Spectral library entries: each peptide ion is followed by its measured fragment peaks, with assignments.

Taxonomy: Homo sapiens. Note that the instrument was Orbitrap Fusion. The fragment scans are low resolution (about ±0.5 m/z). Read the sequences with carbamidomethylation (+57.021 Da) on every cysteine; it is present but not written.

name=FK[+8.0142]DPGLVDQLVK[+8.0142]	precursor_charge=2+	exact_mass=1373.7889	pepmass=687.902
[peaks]
120.22=103
129.11=29
136.14=192
137.09=1000 (y1-H2O)
145.10=29
147.10=31
155.10=120 (y1)
169.04=32
183.13=71
185.14=130
187.13=74
205.14=38
211.16=47
213.10=73
215.14=39
217.11=29
231.11=39
234.13=83
237.12=49 (y2-NH3)
239.12=45
244.09=41
248.09=34
252.12=67
254.17=60 (y2)
262.14=33
265.08=29
266.11=48 (b2-H2O)
267.16=35
268.13=72
270.11=59
280.12=183
282.18=28
283.22=39
284.19=258 (b2)
285.19=48
339.16=44
343.16=37
355.13=37
357.14=47
360.13=31
367.22=98 (y3)
377.15=28
381.19=83 (b3-H2O)
382.20=29
383.19=77
399.19=348 (b3)
400.21=50 (b3 isotope)
411.27=30
412.29=29
436.24=44
456.22=61
464.23=30
477.29=43 (y4-H2O)
478.25=76
482.28=136
483.29=41
488.99=63
494.25=33
495.29=110 (y4)
575.29=40
592.37=32
593.32=31
597.22=33
610.31=157 (y5)
611.28=52 (y5 isotope)
614.34=44
615.05=28
666.28=30 (b6)
670.41=48
680.46=49
695.41=42
709.45=103 (y6)
710.42=37 (y6 isotope)
723.36=110
724.39=44
725.35=49
806.41=46
822.41=116 (y7)
823.35=68 (y7 isotope)
838.35=61
839.36=31
846.46=29
879.55=107 (y8)
880.52=56
921.40=37
937.41=34
961.39=50
962.38=37
975.60=49
976.54=666 (y9)
977.51=346 (y9 isotope)
978.43=39
1049.39=29
1050.47=77
1051.51=35
1074.57=29 (y10-NH3)
1091.56=168 (y10)
1092.56=121 (y10 isotope)
1149.52=45
1161.50=32
Match probability: 99%